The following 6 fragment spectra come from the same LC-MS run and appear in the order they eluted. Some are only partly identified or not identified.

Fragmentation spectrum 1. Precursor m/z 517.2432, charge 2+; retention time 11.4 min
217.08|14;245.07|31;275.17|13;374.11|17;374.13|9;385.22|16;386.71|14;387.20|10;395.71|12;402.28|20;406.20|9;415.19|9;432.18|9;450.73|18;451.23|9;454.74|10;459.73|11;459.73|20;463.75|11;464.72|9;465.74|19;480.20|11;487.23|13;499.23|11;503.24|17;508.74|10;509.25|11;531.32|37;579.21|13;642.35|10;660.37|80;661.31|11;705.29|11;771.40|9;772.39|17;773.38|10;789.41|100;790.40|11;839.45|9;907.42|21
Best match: DEEEERVK (prob. 0.90)
Error: -0.5 ppm
From protein: Ornithine carbamoyltransferase (NEF87_004675, A0ABY6HXZ8)
Protein positions: 239-246
Fragment assignments:
b2	245.07
b3	374.11
y3	402.28
y7-H2O 2+	450.73
y7-NH3 2+	451.23
y7 2+	459.73
y4	531.32
y5-H2O	642.35
y5	660.37
y6-H2O	771.40
y6-NH3	772.39
y6	789.41

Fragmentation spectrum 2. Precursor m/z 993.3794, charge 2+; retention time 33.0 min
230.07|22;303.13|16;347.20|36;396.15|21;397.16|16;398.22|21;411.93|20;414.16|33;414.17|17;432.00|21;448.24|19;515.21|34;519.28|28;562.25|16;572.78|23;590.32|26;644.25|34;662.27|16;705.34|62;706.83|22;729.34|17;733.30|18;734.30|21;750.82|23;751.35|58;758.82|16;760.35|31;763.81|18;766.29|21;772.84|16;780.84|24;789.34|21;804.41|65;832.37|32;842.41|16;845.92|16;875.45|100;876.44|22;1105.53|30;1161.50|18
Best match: not identified

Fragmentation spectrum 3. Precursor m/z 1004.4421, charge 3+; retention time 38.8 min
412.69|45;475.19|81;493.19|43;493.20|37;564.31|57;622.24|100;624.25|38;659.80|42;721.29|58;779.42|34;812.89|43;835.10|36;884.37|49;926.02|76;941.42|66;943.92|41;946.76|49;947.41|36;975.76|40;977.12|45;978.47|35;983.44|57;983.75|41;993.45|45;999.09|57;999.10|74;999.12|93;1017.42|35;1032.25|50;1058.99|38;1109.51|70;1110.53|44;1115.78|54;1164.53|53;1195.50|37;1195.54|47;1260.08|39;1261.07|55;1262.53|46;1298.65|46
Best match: unknown

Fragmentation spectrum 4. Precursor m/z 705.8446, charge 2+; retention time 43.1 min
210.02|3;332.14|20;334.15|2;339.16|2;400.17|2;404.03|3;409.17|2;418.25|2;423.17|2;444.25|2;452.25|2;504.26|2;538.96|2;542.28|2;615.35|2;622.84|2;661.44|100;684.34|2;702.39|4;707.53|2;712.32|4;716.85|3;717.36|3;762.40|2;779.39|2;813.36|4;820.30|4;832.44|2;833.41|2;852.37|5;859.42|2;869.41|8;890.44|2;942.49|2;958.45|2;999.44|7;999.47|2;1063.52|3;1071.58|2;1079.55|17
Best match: GLGLDNNNAPIPTD (prob. 0.60)
Fragment assignments:
y3	332.14
y5	542.28
b7	684.34
b9-NH3	852.37
b9	869.41
b11	1079.55

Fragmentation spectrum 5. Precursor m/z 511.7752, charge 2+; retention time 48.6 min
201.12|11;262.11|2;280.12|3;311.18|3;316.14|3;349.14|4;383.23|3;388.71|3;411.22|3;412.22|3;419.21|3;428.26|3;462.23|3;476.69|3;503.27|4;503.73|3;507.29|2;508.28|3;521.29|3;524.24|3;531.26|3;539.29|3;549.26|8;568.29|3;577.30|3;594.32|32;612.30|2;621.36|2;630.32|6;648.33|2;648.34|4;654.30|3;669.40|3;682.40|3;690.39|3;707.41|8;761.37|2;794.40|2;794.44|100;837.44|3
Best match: DISLSNFVK (prob. 0.95)
Error: -8.4 ppm
From protein: Metal-dependent carboxypeptidase (NEF87_003064, A0ABY6HTE0)
Protein positions: 325-333
Fragment assignments:
a2	201.12
b4-H2O	411.22
int. LSNF	462.23
parent-NH3 2+	503.27
y4	507.29
y5-NH3	577.30
y5	594.32
b6-H2O	612.30
y6-NH3	690.39
y6	707.41
y7	794.44

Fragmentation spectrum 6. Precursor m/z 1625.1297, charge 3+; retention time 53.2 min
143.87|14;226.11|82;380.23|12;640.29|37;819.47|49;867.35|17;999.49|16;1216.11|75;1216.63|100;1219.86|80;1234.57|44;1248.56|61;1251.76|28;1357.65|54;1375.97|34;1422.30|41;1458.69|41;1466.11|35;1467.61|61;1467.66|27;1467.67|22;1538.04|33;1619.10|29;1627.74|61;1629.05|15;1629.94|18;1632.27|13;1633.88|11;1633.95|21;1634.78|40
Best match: none found

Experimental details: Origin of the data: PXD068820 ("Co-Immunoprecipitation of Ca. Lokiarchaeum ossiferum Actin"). Species: Candidatus Lokiarchaeum ossiferum. Proteins were digested with trypsin. The spectra were recorded on timsTOF HT.